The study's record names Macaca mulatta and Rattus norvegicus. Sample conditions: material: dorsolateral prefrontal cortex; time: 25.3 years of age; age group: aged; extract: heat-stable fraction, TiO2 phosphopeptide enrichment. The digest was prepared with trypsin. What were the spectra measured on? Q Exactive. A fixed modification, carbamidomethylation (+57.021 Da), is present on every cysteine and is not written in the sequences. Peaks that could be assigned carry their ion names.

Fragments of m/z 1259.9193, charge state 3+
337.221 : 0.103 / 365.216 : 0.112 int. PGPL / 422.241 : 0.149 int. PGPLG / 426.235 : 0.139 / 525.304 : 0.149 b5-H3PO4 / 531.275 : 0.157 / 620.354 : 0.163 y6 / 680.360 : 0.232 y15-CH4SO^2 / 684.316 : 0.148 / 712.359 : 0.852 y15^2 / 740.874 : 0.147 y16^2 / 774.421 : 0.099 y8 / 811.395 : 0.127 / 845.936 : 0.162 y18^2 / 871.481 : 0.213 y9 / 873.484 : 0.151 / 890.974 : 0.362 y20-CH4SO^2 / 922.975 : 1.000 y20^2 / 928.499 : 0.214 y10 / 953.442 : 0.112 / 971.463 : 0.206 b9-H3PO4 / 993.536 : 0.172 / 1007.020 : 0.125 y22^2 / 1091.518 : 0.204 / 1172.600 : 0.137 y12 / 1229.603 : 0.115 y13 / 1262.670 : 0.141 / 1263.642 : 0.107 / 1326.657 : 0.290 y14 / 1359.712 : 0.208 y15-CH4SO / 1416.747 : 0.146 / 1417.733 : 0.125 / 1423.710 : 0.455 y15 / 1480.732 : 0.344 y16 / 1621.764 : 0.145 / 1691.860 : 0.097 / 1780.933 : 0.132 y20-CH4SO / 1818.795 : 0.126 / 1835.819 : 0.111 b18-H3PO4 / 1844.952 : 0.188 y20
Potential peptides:
#1 EKVVS[Phospho]PPAT[Phospho]PDNPADSPAPGPLGPPGPM[Oxidation]GPPGPPGPPR (prob. 55%)
#2 EKVVS[Phospho]PPATPDNPADS[Phospho]PAPGPLGPPGPM[Oxidation]GPPGPPGPPR (prob. 35%)
Precursor neutral mass: 3776.736 Da